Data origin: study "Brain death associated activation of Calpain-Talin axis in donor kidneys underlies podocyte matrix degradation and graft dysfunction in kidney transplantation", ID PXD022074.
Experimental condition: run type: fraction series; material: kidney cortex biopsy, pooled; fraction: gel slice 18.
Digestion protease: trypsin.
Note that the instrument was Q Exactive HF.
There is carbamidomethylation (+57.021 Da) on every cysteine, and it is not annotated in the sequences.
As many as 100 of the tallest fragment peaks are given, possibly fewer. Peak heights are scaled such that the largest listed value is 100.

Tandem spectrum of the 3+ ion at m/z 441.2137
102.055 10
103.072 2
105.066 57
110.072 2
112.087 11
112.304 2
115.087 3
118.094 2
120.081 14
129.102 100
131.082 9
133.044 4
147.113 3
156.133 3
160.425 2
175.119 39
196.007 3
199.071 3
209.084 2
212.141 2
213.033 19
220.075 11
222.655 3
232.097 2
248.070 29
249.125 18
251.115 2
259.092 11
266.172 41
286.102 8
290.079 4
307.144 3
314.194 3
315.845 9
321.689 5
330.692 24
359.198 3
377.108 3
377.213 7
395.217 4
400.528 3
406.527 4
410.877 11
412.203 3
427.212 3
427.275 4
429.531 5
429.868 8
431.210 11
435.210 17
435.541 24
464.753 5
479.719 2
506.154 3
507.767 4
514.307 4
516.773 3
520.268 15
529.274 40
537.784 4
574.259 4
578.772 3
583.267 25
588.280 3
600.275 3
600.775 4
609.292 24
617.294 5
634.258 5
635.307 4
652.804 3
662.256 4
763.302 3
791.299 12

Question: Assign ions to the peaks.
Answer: 175.119 (y1 +R) | 222.655 (y3^2 +LR) | 266.172 (y4^2 +S) | 330.692 (y5^2 +E) | 395.217 (y6^2 +E) | 315.845 (y7^3 +R) | 537.784 (y8^2 +E) | 412.203 (y9^3 +C) | 248.070 (b2 +SC) | 377.108 (b3 +E) | 662.256 (b5 +RE) | 791.299 (b6 +E) | 574.259 (b9^2 +SLR) | 314.194 (y2-17) | 427.275 (y3-17) | 514.307 (y4-17) | 321.689 (y5-18^2) | 464.753 (y7-17^2) | 529.274 (y8-17^2) | 609.292 (y9-17^2) | 220.075 (a2) | 634.258 (a5) | 763.302 (a6) | 435.210 (precursor-18^3) | 435.541 (precursor-17^3) | 259.092 (int(EE)) | 290.079 (int(CE)) | 102.055 (imm. E) | 112.087 (imm. R-17) | 133.044 (imm. C(cam))

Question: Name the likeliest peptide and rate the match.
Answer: SCEREESLRR
Probability correct: 99%
Close rivals: none found